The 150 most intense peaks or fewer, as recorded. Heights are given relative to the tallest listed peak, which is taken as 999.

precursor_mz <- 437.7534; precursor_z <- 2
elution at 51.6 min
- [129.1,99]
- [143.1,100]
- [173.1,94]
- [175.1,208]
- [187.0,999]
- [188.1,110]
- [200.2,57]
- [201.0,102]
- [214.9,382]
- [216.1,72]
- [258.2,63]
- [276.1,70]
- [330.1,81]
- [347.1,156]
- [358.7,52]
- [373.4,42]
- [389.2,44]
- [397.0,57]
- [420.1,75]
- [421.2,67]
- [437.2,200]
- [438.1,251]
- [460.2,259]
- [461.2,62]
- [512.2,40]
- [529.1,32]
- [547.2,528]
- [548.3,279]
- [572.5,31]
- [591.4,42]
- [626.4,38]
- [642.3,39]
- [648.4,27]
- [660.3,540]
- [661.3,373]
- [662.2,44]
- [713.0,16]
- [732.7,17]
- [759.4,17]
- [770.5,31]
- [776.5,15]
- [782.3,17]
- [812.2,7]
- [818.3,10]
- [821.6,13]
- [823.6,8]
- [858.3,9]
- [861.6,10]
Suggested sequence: DVLSLATR
Chance of being right: 99%
Lower-ranked matches: -
Molecular formula: C37H67N11O13 | Calculated monoisotopic mass: 873.4920 Da | Precursor error: +0.3 ppm | Explained intensity: 58% | Observed mass: 873.492 Da | Stretches of unproven order: D1-V2
Marked peaks: 175.1: y1 | 187.0: a2 | 214.9: b2 | 258.2: y2-H2O | 276.1: y2 | 330.1: y3-NH3 | 347.1: y3 | 460.2: y4 | 461.2: y4 isotope | 547.2: y5 | 642.3: y6-H2O | 660.3: y6

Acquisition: The sample comes from Xenopus laevis. Sample conditions: material: egg extract; extract: biotinylated H3.3 N-terminal tail peptide pull-down, streptavidin beads. Peptides were generated by digestion with trypsin. Fragmentation was carried out by HCD, with Orbitrap Fusion as the instrument. Low-resolution MS/MS; allow 0.5 m/z on fragment masses.